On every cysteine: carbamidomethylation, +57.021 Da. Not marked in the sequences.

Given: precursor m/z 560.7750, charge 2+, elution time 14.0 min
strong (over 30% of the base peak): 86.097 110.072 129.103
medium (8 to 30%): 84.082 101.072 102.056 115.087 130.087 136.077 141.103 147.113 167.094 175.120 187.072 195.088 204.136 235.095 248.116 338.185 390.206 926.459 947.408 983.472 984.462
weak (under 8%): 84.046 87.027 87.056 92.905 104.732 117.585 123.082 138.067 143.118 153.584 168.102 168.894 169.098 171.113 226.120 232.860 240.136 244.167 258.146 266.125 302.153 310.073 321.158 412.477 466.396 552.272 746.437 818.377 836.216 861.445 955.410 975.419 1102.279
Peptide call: HGATSVTEYR
Reliability: near certain, 99%
Close rivals: none found
Chemical formula: C47H73N15O17
Monoisotopic mass: 1119.5309 Da
Share of listed intensity explained: 38%
Backbone bonds with an ion: 5 of 9
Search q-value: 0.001
Precursor neutral mass: 1119.535 Da
Assignments:
imm H	110.072
b2	195.088
imm Y	136.077
y1	175.120
y9	983.472
a2	167.094
y2	338.185
imm E	102.056
b3-H2O	248.116
y8	926.459
imm E-H2O	84.046
y2-NH3	321.158
b3	266.125

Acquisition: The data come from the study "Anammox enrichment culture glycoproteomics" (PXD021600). The study's record names Candidatus Kuenenia stuttgartensis and Candidatus Brocadia sapporoensis. Experimental condition: material: enrichment culture biomass. Proteolytic enzyme: trypsin. Instrument and fragmentation method: Q Exactive, HCD.